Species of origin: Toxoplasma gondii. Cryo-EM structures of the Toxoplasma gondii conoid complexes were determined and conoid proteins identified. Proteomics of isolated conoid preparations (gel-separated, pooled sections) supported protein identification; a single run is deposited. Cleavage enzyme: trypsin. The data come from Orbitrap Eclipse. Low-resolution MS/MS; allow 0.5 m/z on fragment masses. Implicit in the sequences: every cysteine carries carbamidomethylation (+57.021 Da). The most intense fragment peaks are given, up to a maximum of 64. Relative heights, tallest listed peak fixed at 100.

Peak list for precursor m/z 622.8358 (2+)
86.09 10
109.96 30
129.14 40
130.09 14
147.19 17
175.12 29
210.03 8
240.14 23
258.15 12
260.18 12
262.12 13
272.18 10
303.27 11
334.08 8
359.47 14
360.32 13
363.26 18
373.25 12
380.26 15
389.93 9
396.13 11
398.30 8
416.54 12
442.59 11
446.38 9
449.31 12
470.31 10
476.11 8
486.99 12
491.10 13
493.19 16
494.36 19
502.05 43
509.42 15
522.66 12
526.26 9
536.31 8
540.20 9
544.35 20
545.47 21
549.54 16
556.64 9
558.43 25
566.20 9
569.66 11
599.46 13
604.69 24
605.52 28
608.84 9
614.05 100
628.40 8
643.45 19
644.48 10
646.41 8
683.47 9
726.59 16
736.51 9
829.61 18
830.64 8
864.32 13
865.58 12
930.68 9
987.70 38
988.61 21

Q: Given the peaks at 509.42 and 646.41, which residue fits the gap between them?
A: With a residue mass of 137.06, histidine (H) matches the gap of 136.99.

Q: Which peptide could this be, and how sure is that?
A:
  EIHEHPEILK | 0.99

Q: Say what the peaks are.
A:
mz,ion
86.09,immonium L/I
109.96,immonium H
129.14,y1-18
147.19,y1
260.18,y2
373.25,y3
380.26,b3
502.05,y8^2
509.42,b4
558.43,y9^2
599.46,y5
614.05,p-18^2
628.40,b5-18
646.41,b5
736.51,y6
865.58,y7